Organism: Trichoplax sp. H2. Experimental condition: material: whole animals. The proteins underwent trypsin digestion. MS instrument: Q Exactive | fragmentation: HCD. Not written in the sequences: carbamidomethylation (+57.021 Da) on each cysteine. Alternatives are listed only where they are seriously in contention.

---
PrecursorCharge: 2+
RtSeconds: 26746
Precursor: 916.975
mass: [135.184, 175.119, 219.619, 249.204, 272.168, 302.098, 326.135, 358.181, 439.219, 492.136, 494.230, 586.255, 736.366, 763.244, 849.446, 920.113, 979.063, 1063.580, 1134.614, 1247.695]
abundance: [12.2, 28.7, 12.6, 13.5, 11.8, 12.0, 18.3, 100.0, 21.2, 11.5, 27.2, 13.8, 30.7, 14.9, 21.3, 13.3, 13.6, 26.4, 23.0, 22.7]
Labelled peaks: 175.119 [y1+]; 736.366 [y6+]; 849.446 [y7+]; 1063.580 [y9+]; 1134.614 [y10+]; 1247.695 [y11+]; 326.135 [b3+]; 439.219 [b4+]; 586.255 [b5+]; 358.181 [internal-PLM[+15.9949]]
Plausible peptides:
* [+42.0106]-ADPLM[+15.9949]LATLIELGFDR [high]
Modifications: acetylation on the N-terminus and oxidation on M5
Calculated mass: 1831.9390 Da
Neutral mass: 1831.935 Da
Order not shown by the fragments: A1-P3, T8-L9, E11-D15